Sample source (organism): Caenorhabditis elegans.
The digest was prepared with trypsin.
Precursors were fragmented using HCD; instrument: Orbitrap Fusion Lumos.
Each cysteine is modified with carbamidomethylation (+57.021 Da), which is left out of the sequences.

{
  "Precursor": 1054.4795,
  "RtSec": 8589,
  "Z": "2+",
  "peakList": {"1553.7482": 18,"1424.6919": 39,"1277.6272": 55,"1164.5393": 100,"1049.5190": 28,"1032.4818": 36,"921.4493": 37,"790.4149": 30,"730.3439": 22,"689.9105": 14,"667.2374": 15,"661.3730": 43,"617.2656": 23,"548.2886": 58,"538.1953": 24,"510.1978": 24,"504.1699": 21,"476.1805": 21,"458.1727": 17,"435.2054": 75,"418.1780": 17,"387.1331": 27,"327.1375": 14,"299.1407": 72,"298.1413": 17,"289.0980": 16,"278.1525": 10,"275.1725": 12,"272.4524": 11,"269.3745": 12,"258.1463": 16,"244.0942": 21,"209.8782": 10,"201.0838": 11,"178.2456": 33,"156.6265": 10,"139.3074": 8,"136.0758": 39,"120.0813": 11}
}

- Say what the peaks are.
  1164.54 y9
435.21 y3
299.14 a2
548.29 y4
1277.63 y10
661.37 y5
136.08 Imm-Y
1424.69 y11
921.45 y7
1032.48 y8-NH3
790.41 y6
1049.52 y8
538.20 b5-NH3
244.09 internal-NE
1553.75 y12
418.18 y3-NH3
258.15 y2-NH3
289.10 internal-CQ
667.24 b6-NH3
327.14 b2
275.17 y2
120.08 Imm-F

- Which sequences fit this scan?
  YYGGNEFIDQMELLCQK [99%]

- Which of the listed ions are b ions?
  b2.

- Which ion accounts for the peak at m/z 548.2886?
  The identity of the m/z 548.2886 peak is y4: the last 4 residues (LCQK), charge 1+.